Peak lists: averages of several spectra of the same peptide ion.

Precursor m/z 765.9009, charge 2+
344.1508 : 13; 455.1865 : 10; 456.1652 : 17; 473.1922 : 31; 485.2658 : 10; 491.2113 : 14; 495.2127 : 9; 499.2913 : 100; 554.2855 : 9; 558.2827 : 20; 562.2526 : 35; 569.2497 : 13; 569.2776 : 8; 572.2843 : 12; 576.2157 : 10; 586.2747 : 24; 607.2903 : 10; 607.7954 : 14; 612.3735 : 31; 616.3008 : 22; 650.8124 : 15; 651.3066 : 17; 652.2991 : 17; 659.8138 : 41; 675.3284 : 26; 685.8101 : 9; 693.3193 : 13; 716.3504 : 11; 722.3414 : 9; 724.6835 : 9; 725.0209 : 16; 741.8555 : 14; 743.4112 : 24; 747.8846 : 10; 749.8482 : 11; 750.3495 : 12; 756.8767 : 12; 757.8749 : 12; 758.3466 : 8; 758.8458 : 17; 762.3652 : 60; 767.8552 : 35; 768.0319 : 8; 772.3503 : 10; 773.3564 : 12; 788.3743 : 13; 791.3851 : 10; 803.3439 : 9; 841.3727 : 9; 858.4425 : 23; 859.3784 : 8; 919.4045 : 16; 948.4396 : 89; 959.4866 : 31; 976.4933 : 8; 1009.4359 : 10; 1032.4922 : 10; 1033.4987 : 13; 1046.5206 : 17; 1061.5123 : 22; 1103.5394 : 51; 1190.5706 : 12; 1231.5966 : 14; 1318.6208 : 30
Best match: VISQGSTDMLPNLR (very high, 99%)
PTMs: none
Chemical formula: C64H111N19O22S
Theoretical neutral mass: 1529.7872 Da
Annotation:
344.1508 : 13 unknown; 455.1865 : 10 unknown; 456.1652 : 17 unknown; 473.1922 : 31 unknown; 485.2658 : 10 b5; 491.2113 : 14 unknown; 495.2127 : 9 unknown; 499.2913 : 100 y4; 554.2855 : 9 b6-H2O; 558.2827 : 20 unknown; 562.2526 : 35 unknown; 569.2497 : 13 unknown; 569.2776 : 8 unknown; 572.2843 : 12 unknown; 576.2157 : 10 unknown; 586.2747 : 24 unknown; 607.2903 : 10 y11-H2O^2; 607.7954 : 14 y11-NH3^2; 612.3735 : 31 y5; 616.3008 : 22 y11^2; 650.8124 : 15 y12-H2O^2; 651.3066 : 17 y12-NH3^2; 652.2991 : 17 unknown; 659.8138 : 41 y12^2; 675.3284 : 26 unknown; 685.8101 : 9 unknown; 693.3193 : 13 unknown; 716.3504 : 11 y13^2; 722.3414 : 9 unknown; 724.6835 : 9 unknown; 725.0209 : 16 unknown; 741.8555 : 14 unknown; 743.4112 : 24 y6; 747.8846 : 10 unknown; 749.8482 : 11 unknown; 750.3495 : 12 unknown; 756.8767 : 12 prec-H2O^2; 757.8749 : 12 unknown; 758.3466 : 8 unknown; 758.8458 : 17 unknown; 762.3652 : 60 unknown; 767.8552 : 35 unknown; 768.0319 : 8 unknown; 772.3503 : 10 unknown; 773.3564 : 12 unknown; 788.3743 : 13 b8; 791.3851 : 10 unknown; 803.3439 : 9 unknown; 841.3727 : 9 unknown; 858.4425 : 23 y7; 859.3784 : 8 unknown; 919.4045 : 16 b9; 948.4396 : 89 unknown; 959.4866 : 31 y8; 976.4933 : 8 unknown; 1009.4359 : 10 unknown; 1032.4922 : 10 b10; 1033.4987 : 13 b10+i; 1046.5206 : 17 y9; 1061.5123 : 22 unknown; 1103.5394 : 51 y10; 1190.5706 : 12 unknown; 1231.5966 : 14 y11; 1318.6208 : 30 y12

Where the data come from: Organism of origin: Zea mays. Method used for fragmentation: CID.